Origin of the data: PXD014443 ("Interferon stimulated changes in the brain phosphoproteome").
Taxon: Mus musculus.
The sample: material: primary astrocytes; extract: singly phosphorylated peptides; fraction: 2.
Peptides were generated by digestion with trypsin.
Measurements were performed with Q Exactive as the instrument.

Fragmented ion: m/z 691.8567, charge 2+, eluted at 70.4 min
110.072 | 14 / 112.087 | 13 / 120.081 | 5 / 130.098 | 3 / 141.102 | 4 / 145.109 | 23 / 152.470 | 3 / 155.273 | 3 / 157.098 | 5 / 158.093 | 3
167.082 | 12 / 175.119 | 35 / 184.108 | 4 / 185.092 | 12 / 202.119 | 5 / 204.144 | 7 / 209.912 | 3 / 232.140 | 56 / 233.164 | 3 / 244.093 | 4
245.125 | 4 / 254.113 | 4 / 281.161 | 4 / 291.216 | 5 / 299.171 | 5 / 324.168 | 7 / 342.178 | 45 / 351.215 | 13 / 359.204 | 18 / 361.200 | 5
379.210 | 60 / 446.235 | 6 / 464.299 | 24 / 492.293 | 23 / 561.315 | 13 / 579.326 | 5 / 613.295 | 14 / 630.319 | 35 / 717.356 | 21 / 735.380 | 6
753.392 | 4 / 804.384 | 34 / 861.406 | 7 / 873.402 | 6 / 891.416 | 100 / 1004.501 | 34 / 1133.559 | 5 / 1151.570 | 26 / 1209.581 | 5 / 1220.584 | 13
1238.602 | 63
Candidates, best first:
1) [iTRAQ4plex]-SFISSSPSSPSR (high)
PTMs: an iTRAQ 4-plex tag on the N-terminus
Error: +2.1 ppm
Matched intensity: 81%
Bond coverage: 9 of 11
Protein: Sorbin and SH3 domain-containing protein 2 (Sorbs2, Q3UTJ2)
Order not fixed by the main ion series: P7-S8, P10-S11
Peak labels:
891.416  y9
379.210  b2
232.140  b1
342.178  y3-17
630.319  y6
175.119  y1
1004.501  y10
804.384  y8
1151.570  y11
464.299  a3
145.109  whole tag
492.293  b3
717.356  y7
359.204  y3
613.295  y6-17
561.315  b4-18
351.215  a2
112.087  imm R-17
167.082  SP-18 internal
185.092  SP internal
204.144  a1
735.380  b6-18
446.235  y4
873.402  y9-18
120.081  imm F
361.200  b2-18
157.098  SP-28 internal
1133.559  y11-18
579.326  b4
245.125  y2-17
753.392  b6
158.093  y1-17